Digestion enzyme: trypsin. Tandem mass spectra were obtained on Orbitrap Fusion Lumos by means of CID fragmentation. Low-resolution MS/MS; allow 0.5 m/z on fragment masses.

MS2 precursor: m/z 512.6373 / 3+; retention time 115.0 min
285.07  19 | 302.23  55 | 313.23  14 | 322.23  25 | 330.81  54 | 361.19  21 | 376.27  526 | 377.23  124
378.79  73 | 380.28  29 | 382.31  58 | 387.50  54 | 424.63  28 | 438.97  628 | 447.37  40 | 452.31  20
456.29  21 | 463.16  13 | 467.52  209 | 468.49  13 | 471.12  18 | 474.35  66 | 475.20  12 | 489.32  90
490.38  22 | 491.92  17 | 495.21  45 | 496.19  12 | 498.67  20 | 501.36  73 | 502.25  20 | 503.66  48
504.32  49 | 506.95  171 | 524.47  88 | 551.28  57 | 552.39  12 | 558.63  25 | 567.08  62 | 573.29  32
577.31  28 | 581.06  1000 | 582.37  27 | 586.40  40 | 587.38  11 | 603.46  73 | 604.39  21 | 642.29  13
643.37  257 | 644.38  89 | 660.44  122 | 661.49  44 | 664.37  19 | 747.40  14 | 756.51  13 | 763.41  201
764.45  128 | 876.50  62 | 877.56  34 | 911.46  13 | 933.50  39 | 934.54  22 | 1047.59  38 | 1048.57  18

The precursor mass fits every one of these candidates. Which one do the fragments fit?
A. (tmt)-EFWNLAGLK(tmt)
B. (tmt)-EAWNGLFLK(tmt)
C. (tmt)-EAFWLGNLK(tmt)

Choice C, (tmt)-EAFWLGNLK(tmt).

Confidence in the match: 99%
Labelled peaks:
y_3++	302.23
y_4++	330.81
y_1	376.27
y_1 isotope	377.23
b_4++	382.31
y_5++	387.50
b_5++	438.97
b_6++	467.52
y_2	489.32
y_2 isotope	490.38
precursor-H2O+++	506.95
b_7++	524.47
b_3	577.31
b_8++	581.06
y_3-NH3	586.40
y_3-NH3 isotope	587.38
y_3	603.46
y_3 isotope	604.39
y_4-NH3	643.37
y_4-NH3 isotope	644.38
y_4	660.44
y_4 isotope	661.49
b_4	763.41
b_4 isotope	764.45
b_5	876.50
b_5 isotope	877.56
b_6	933.50
b_6 isotope	934.54
b_7	1047.59
b_7 isotope	1048.57